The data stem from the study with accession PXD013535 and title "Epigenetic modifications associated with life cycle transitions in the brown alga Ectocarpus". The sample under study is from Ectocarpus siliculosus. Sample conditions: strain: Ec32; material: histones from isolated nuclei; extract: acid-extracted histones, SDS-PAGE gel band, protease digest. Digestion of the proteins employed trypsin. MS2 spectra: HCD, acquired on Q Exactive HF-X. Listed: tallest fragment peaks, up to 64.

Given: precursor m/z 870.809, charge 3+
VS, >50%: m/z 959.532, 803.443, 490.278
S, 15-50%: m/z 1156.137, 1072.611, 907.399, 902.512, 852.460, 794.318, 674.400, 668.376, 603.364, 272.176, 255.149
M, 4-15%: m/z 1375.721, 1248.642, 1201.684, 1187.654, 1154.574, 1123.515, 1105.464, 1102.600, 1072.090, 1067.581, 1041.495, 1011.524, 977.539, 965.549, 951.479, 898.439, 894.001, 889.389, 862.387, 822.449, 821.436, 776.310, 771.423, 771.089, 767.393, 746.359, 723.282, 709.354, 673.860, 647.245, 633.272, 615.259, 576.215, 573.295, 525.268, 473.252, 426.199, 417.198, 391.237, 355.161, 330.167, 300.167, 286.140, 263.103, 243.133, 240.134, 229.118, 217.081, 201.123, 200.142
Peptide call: WLPAADAVLEMIVVHLPSPPQAQK
Probability: 0.90
Mods: none
Bonds covered: 8 of 23
Protein: EF2, translation elongation factor 2 (EF2, D7FZQ6)
Order taken from the database: W1-L2, P3-A4, A5-V8, L9-V13, P17-S18, P19-K24
Fragment assignments:
a2+	272.176
b2+	300.167
y6+	668.376
y22+++	771.089
y22+++ 13C	771.423
y8+	852.460
y16++	894.001
y9+	965.549
y20++	1072.090
y10+	1102.600
y22++	1156.137
y11+	1201.684
Likely also present: FDTTEEAISELSTDLGVEALPAFR [z=3] - b2+ 263.103, y4+ 490.278, y5+ 603.364, y6+ 674.400, b6+ 723.282, y7+ 803.443, y8+ 902.512, y9+ 959.532, y11+ 1187.654, y13+ 1375.721